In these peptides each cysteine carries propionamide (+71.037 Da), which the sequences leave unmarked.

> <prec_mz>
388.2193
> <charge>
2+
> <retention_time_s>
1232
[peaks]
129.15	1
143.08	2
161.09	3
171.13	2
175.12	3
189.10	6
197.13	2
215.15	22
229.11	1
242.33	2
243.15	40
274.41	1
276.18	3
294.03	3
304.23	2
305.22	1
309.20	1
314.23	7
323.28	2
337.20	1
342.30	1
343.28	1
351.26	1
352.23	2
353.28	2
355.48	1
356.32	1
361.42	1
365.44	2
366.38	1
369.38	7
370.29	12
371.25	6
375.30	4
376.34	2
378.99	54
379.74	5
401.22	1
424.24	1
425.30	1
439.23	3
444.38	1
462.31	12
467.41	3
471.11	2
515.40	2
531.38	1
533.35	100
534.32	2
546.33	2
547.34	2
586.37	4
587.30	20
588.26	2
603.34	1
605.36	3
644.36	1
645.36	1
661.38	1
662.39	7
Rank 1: LEASVTR
Probability correct: 99%
PTMs: none
Molecular formula: C32H58N10O12
Error: +0.6 ppm
Matched intensity: 66%
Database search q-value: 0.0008
From protein: CoA enzyme activase (CD630_17690, Q186X9)
Location: 599-605
Precursor neutral mass: 774.424 Da
Order taken from the database: none
Matched peaks:
175.12,y1
215.15,a2
243.15,b2
276.18,y2
314.23,b3
375.30,y3
378.99,prec-H2O++
462.31,y4
533.35,y5
534.32,y5 isotope
662.39,y6

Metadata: The sample was prepared from Clostridioides difficile 630. Cytosolic protein from sonicated cells, 14N sample mixed 1:1 with 15N heavy standard, SDS-PAGE with 10 gel slices, in-gel trypsin digestion, iRT peptides; nanoLC C18 80 min gradient, LTQ Orbitrap Velos Pro, top-20 DDA. Experimental condition: strain: 630Δerm; material: cells; extract: cytosolic protein fraction; medium: brain heart infusion (BHI) complex medium; time: late exponential phase; internal standard: 15N-labelled cells grown on 15N-CDCM. Proteins were cut into peptides with trypsin. MS instrument: LTQ Orbitrap Velos | fragmentation: CID. Low-resolution MS/MS; allow 0.5 m/z on fragment masses.